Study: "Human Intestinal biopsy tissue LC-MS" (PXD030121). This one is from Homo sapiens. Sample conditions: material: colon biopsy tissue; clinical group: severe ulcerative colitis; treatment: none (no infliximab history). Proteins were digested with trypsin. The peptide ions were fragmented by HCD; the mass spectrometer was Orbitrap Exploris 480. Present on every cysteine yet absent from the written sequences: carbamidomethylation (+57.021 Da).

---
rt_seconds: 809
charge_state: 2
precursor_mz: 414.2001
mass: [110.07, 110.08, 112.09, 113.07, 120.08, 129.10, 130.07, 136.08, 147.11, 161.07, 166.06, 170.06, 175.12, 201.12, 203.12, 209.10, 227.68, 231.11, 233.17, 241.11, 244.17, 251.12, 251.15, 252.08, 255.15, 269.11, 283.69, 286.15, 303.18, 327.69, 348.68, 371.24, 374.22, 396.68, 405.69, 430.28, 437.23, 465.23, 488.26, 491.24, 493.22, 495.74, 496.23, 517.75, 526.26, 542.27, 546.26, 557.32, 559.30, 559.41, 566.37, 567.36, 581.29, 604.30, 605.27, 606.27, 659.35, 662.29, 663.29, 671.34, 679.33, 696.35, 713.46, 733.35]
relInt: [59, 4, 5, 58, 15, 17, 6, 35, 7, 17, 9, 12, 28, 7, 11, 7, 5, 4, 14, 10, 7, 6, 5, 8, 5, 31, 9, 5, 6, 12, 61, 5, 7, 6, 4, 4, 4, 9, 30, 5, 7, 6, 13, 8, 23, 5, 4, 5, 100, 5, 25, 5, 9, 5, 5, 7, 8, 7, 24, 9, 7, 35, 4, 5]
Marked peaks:
559.30 y5
348.68 y6^2
110.07 H immonium
696.35 y6
269.11 b2
488.26 y4
175.12 y1
241.11 a2
374.22 y3
209.10 HA internal
679.33 y6-17
303.18 y2
542.27 y5-17
286.15 y2-17
112.09 R-17 immonium
405.69 prec-17^2
Possible identities:
1. MHANAQR: 99%
Mass error: -1.4 ppm | Backbone bonds with an ion: 6 of 6 | Observed mass: 826.386 Da | Peptide ends: one end was not made by the enzyme